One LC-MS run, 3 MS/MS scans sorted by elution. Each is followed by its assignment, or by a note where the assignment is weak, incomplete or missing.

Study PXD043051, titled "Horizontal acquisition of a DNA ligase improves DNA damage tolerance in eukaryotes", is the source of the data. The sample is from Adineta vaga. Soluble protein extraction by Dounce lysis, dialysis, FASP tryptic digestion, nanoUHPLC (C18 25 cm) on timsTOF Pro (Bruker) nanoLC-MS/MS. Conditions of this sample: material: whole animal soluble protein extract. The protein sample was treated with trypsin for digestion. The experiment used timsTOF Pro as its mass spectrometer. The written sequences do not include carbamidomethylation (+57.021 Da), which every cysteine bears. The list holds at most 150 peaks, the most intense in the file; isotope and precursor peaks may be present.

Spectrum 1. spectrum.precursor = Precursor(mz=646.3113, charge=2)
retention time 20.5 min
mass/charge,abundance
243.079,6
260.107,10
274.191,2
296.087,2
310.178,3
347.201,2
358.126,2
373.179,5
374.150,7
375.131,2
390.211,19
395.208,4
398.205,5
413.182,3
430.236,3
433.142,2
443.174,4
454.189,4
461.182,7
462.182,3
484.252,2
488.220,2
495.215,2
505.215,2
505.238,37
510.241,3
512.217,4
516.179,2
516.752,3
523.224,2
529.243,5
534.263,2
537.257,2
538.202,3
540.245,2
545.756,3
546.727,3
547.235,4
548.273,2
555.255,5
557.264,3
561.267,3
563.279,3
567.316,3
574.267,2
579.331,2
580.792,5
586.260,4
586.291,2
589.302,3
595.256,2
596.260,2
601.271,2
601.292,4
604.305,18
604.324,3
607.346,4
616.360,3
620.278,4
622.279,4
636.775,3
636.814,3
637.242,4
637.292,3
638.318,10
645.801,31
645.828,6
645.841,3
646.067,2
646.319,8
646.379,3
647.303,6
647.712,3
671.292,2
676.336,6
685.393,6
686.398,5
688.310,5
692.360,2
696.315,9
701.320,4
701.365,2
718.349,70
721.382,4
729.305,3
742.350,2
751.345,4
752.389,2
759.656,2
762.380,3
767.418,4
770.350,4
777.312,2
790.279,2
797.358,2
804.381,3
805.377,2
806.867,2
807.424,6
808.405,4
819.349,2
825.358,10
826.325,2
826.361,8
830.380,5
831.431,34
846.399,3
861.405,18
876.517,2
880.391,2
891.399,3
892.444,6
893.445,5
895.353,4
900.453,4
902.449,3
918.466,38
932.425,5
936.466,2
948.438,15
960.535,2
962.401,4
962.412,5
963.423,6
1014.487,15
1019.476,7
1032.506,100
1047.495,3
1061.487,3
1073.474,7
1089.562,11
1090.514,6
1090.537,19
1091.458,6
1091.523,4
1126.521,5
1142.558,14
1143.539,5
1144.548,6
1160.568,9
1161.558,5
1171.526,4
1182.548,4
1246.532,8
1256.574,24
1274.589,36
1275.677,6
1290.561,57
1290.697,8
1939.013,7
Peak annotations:
390.21  y3+
505.24  y4+
604.31  y5+
718.35  y6+
831.43  y7+
918.47  y8+
1032.51  y9+
1160.57  y10+
580.79  y10++
260.11  b2+
374.15  b3+
461.18  b4+
574.27  b5+
688.31  b6+
373.18  y3-NH3+
586.29  y5-H2O+
701.32  y6-NH3+
900.45  y8-H2O+
1142.56  y10-H2O+
1143.54  y10-NH3+
243.08  b2-NH3+
443.17  b4-H2O+
770.35  b7-NH3+
462.18  b4+ isotope
1144.55  y10-NH3+ isotope
Suggested sequence: MQNSLNVDQSR [99%]

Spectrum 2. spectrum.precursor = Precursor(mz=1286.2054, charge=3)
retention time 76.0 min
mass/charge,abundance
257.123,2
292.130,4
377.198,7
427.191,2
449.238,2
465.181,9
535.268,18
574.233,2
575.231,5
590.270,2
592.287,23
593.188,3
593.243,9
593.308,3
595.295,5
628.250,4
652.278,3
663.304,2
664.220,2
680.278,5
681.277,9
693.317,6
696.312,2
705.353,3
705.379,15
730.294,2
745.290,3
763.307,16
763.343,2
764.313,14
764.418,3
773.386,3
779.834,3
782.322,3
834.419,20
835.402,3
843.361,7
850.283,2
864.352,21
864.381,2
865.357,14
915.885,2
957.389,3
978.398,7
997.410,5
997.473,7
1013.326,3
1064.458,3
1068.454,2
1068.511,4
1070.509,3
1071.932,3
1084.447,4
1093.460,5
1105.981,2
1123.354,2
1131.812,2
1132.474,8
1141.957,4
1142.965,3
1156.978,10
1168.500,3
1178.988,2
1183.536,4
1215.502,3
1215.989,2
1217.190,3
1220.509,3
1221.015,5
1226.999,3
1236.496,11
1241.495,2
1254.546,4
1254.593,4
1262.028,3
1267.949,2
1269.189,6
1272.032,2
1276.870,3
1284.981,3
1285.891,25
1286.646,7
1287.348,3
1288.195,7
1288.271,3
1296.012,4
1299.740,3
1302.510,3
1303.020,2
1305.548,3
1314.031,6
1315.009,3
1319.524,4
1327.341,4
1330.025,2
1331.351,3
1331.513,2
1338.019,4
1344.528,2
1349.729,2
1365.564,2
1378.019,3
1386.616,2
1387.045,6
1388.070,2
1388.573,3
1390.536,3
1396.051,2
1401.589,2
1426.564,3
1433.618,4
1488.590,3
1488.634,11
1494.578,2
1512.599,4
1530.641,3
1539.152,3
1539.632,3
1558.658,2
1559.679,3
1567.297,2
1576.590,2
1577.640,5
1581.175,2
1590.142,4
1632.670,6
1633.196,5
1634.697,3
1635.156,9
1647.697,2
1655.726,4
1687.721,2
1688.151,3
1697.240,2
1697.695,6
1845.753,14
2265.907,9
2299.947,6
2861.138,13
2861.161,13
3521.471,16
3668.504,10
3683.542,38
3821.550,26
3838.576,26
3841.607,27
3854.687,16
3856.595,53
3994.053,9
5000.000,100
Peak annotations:
377.20  y3+
535.27  y5+
592.29  y6+
705.38  y7+
834.42  y8+
997.47  y9+
1068.51  y10+
1183.54  y11+
1254.59  y12+
1530.64  y14+
1314.03  y23++
652.28  b5+
1633.20  b28++
1254.55  y22-H2O++
1305.55  y23-NH3++
Suggested sequence: MYQQTYSGASLTQHNDVCQNEM(ox)ADAYELGSAMAR [85%] / M(ox)YQQTYSGASLTQHNDVCQNEMADAYELGSAMAR [5%]
These differ only in where the modification sits.

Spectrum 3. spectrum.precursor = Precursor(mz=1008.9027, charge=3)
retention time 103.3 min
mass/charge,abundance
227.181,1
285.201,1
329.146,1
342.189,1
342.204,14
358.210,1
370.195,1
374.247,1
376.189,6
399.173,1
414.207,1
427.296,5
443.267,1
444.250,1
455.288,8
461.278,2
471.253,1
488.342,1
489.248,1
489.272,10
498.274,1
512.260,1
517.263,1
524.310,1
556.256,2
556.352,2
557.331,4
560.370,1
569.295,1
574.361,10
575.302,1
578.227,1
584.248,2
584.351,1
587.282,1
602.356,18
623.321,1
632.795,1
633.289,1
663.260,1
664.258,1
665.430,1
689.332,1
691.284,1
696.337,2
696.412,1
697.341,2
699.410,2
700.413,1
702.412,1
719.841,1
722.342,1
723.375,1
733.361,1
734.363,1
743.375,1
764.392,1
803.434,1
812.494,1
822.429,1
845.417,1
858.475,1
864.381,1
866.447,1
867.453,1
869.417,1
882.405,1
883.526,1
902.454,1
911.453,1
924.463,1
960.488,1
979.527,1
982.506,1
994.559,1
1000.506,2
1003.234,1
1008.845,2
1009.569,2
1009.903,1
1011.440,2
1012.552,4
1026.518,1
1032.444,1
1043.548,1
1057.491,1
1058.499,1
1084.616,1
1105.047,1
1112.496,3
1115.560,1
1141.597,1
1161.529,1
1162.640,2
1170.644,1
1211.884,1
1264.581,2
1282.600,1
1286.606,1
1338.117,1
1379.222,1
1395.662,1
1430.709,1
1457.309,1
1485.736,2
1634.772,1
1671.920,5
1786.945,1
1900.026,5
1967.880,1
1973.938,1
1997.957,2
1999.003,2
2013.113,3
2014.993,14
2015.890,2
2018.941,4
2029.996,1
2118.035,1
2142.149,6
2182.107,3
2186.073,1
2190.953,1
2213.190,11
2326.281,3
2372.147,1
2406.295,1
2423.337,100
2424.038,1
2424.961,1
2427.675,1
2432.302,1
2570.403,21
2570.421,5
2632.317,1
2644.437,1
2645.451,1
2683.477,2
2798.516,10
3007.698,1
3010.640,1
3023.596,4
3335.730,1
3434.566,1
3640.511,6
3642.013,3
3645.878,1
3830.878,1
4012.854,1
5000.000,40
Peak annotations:
1671.92  y14+
1786.95  y15+
1900.03  y16+
2013.11  y17+
2142.15  y18+
2213.19  y19+
2326.28  y20+
2423.34  y21+
2570.40  y22+
2683.48  y23+
2798.52  y24+
342.20  b3+
455.29  b4+
602.36  b5+
699.41  b6+
812.49  b7+
883.53  b8+
2406.30  y21-NH3+
584.35  b5-H2O+
994.56  b9-H2O+
574.36  a5+
1003.23  parent-NH3+++
358.21  int. LFP
376.19  int. DLF
489.27  int. LDLF
524.31  int. PLAEI
700.41  b6+ isotope
Suggested sequence: LLDLFPLAEIIDFLEANEVQRPVTIR [60%] / LIDLFPLAEIIDFLEANEVQRPVTIR [30%]
Mass alone cannot separate the I and L versions.